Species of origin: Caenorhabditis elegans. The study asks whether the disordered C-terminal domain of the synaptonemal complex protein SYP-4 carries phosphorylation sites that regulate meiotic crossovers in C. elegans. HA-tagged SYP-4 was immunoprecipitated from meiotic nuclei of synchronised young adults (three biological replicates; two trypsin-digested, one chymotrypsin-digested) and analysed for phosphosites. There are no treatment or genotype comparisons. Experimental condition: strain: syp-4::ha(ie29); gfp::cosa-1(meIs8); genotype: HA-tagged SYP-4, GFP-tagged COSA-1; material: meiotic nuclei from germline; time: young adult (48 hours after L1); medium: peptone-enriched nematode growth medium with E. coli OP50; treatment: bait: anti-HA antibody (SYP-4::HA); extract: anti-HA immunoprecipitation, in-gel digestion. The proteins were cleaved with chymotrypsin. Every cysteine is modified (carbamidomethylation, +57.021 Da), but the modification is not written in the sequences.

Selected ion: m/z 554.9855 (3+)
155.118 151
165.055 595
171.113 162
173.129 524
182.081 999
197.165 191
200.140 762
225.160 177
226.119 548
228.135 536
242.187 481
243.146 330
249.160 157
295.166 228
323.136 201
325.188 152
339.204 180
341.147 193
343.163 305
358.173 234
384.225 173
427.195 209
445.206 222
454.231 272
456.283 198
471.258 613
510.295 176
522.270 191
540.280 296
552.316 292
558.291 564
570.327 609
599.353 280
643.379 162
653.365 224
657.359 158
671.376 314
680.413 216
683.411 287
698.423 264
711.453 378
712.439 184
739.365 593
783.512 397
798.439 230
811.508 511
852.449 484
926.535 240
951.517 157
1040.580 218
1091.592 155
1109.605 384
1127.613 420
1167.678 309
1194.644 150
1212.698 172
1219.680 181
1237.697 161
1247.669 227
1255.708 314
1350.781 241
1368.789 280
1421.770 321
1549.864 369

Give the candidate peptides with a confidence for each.
IKNLDKVIDNKSIY
Certainty: firm

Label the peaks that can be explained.
182.08 y1 +Y, 295.17 y2 +I, 510.30 y4 +KS, 739.37 y6 +DN, 852.45 y7 +I, 951.52 y8 +V, 1194.64 y10 +DK, 1421.77 y12 +NL, 1549.86 y13 +K, 242.19 b2 +IK, 712.44 b6, 811.51 b7 +V, 1368.79 b12, 225.16 b2-NH3, 339.20 b3-NH3, 1350.78 b12-H2O, 783.51 a7, 343.16 NLD internal, 358.17 DNK internal, 445.21 DNKS internal, 456.28 LDKV internal, 471.26 KNLD internal

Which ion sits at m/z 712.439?
That peak, m/z 712.439, is b6: the first 6 residues (IKNLDK), charge 1+.

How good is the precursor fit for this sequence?
The calculated value is m/z 554.9857, and the resulting error is -0.3 ppm.